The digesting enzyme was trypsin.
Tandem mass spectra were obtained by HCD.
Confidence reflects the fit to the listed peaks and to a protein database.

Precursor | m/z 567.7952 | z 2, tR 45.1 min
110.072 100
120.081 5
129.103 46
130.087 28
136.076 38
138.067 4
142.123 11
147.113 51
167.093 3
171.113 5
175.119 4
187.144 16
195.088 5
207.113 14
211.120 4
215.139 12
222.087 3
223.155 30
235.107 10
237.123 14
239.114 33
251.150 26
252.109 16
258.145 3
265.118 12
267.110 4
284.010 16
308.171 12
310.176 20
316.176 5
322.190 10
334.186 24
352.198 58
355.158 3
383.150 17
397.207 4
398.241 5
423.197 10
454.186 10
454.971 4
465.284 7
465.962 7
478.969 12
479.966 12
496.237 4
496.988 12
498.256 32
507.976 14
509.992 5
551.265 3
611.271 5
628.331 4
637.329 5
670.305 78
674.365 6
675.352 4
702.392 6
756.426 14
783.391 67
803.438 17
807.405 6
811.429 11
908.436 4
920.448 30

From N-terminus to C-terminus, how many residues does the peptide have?
10 residues long.

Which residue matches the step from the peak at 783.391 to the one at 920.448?
The separation is 137.057, consistent with histidine (H) at residue mass 137.059.

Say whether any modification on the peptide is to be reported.
No, there is none to report.

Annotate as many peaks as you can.
110.072 is immonium H; 129.103 is y1-H2O; 130.087 is y1-NH3; 136.076 is immonium Y; 147.113 is y1; 171.113 is int. IG; 187.144 is a2; 211.120 is int. TH-CO; 215.139 is b2; 223.155 is int. HI-CO; 239.114 is int. TH; 251.150 is int. HI; 308.171 is int. HIG; 310.176 is y2; 334.186 is b3-H2O; 352.198 is b3; 397.207 is y3; 423.197 is int. HIGD; 465.284 is b4; 498.256 is y4; 637.329 is b6; 670.305 is y6; 783.391 is y7; 807.405 is b8-H2O; 920.448 is y8

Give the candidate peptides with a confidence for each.
ITHIGDTSYK (99%)

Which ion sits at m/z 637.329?
You are looking at b6 at m/z 637.329, which corresponds to the first 6 residues (ITHIGD), charge 1+.